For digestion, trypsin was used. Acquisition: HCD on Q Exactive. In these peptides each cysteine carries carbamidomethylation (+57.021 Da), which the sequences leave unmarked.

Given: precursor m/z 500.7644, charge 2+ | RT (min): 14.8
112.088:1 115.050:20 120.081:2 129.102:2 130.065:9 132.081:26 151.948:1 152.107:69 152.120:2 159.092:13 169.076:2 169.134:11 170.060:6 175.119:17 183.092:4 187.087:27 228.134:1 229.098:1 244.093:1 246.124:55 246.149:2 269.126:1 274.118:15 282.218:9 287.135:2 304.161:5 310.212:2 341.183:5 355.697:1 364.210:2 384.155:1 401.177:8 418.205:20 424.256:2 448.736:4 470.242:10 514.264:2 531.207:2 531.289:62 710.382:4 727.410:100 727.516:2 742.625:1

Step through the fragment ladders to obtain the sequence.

The precursor, m/z 500.7644 with charge state 2+, has neutral mass 999.514 Da.

Beginning at water plus a proton (19.018), read the y ions from the C-terminus:
y1 175.119: +156.101 = R
y2 304.161: +129.042 = E
y3 418.205: +114.044 = N
y4 531.289: +113.084 = L/I
y 727.410: +196.121 = possibly P + V (order not shown)
From the last y ion up to MH+: 273.11 = possibly C(+57.02) + L/I, or S + W (order not shown)

b ladder, read from the N-terminal end, beginning with a proton (1.007):
b2 274.118: +273.111 = possibly C(+57.02) + L/I, or S + W (order not shown)
b 470.242: +196.124 = possibly P + V (order not shown)

Putting the steps together: [273.111 Da][196.124 Da]LNER. This is not a full sequence. L is written for L/I.

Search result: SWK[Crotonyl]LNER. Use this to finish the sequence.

SW accounts for the 273.111 gap (calc. 273.111).
K[Crotonyl] accounts for the 196.124 gap (calc. 196.121).
Its calculated mass is 999.514 Da, and the precursor gives 999.514.

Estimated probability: 99%
Fragment assignments: 727.410 = y5+ | 531.289 = y4+ | 246.124 = a2+ | 418.205 = y3+ | 175.119 = y1+ | 274.118 = b2+ | 159.092 = imm W | 470.242 = b3+ | 282.218 = int. K[Crotonyl]L-CO | 401.177 = y3-NH3+ | 304.161 = y2+ | 710.382 = y5-NH3+ | 448.736 = y6-NH3++ | 364.210 = y5++ | 287.135 = y2-NH3+ | 514.264 = y4-NH3+ | 310.212 = int. K[Crotonyl]L | 424.256 = int. K[Crotonyl]LN | 112.088 = imm R-NH3 | 228.134 = int. LN | 244.093 = int. NE | 355.697 = y5-NH3++